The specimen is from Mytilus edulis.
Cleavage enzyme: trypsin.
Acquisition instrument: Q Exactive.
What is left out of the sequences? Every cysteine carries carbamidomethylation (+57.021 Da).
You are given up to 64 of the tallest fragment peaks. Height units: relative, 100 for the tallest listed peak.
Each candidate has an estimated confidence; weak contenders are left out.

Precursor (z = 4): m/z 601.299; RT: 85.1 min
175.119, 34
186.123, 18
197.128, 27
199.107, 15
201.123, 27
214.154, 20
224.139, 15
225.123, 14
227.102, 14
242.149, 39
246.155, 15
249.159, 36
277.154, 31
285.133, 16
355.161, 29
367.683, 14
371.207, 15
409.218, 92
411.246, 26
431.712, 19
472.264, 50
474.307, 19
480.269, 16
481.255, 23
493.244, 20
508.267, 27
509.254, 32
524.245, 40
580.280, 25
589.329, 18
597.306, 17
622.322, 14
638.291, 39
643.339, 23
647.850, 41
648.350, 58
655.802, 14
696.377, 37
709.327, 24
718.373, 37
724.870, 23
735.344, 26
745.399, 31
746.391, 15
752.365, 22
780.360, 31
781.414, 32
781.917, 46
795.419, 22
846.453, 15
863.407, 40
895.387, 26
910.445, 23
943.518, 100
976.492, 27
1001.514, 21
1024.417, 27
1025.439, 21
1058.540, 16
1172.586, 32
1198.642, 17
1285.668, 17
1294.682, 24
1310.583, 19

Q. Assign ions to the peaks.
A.
  175.119 y1
  246.155 y2
  409.218 y3
  524.245 y4
  638.291 y5
  709.327 y6
  355.161 y6^2
  780.360 y7
  895.387 y8
  1024.417 y9
  1310.583 y12
  655.802 y12^2
  242.149 b2
  752.365 b6
  224.139 b2-H2O
  225.123 b2-NH3
  371.207 b3-H2O
  508.267 b4-H2O
  509.254 b4-NH3
  735.344 b6-NH3
  367.683 b6-H2O^2
  863.407 b7-NH3
  431.712 b7-H2O^2
  976.492 b8-NH3
  745.399 b13-H2O^2
  214.154 a2
  186.123 int. GK
  199.107 int. PE-CO
  201.123 int. VT
  227.102 int. PE
  285.133 int. FH

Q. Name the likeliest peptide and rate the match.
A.
1. QLFHPEQLVTGKEDAANN(+0.98)YAR (confidence 98%)

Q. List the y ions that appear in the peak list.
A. y1, y2, y3, y4, y5, y6, y7, y8, y9 and y12.

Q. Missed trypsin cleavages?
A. Count: 1. Location: after K12.

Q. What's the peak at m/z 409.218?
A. The signal at m/z 409.218 is annotated y3: the last 3 residues (YAR), charge 1+.

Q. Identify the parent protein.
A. Tubulin alpha chain (MEDL_40652, A0A8S3TAK1), residues 85 to 105 (other genes whose proteins hold it: 4).